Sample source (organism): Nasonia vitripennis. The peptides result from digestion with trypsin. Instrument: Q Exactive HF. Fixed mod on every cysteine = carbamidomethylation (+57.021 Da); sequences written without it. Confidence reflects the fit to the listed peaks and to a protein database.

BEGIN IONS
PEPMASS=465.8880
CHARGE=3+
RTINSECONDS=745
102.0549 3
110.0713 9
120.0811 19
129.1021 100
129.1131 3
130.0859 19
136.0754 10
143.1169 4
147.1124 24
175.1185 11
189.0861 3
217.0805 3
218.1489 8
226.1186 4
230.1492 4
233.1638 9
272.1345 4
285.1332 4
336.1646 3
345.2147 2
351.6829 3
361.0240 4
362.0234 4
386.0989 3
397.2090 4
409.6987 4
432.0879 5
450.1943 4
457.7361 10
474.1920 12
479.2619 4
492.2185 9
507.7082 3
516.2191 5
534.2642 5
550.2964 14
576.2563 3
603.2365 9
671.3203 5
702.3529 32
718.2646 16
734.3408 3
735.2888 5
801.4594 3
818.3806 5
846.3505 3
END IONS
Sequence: DRSDEDKANFAK
Confidence in the match: near certain
Mods: none
Chemical formula: C57H90N18O23
Monoisotopic mass: 1394.6426 Da
Precursor error: -0.3 ppm
Bonds covered: 9 of 11
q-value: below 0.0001
Measured neutral mass: 1394.642 Da
Stretches of unproven order: D1-R2, S3-D4
Matched peaks:
* 102.05 = imm E
* 120.08 = imm F
* 129.10 = y1-H2O
* 129.11 = imm R
* 130.09 = y1-NH3
* 147.11 = y1
* 218.15 = y2
* 272.13 = b2
* 397.21 = y7^2
* 450.19 = b8-H2O^2
* 474.19 = b4
* 479.26 = y4
* 507.71 = b9-NH3^2
* 516.22 = b9^2
* 550.30 = y5
* 603.24 = b5
* 718.26 = b6
* 846.35 = b7